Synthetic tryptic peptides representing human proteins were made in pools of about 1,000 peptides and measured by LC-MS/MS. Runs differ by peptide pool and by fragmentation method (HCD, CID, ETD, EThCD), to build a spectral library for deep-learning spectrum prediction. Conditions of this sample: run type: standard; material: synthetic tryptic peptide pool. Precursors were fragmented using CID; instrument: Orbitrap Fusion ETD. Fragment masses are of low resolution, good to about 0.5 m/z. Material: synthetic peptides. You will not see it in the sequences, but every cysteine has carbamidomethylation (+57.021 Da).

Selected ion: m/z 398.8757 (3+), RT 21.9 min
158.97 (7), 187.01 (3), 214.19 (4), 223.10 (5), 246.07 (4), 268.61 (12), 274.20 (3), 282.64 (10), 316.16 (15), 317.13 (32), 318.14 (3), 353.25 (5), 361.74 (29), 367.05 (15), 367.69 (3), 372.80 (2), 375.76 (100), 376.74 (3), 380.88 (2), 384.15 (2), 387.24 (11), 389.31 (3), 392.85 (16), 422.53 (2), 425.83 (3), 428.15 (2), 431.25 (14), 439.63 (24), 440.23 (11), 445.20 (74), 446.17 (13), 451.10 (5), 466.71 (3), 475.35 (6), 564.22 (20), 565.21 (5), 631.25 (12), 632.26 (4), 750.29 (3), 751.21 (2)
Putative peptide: AHQNLWQAAR
Probability: 0.98
Other possibilities: none close
Modifications: none; Chemical formula: C52H79N19O14; Matched intensity: 72%; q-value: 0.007; Measured neutral mass: 1193.605 Da
Ions assigned:
ion	m/z
y(4)++	223.10
y(2)	246.07
b(5)++	282.64
y(5)++	316.16
y(3)	317.13
y(6)++	372.80
b(6)++	375.76
parent-H2O+++	392.85
y(4)-NH3	428.15
b(7)++	439.63
y(4)	445.20
y(4) iso1	446.17
b(4)	451.10
b(8)++	475.35
b(5)	564.22
b(5) iso1	565.21
y(5)	631.25
y(5) iso1	632.26
b(6)	750.29
b(6) iso1	751.21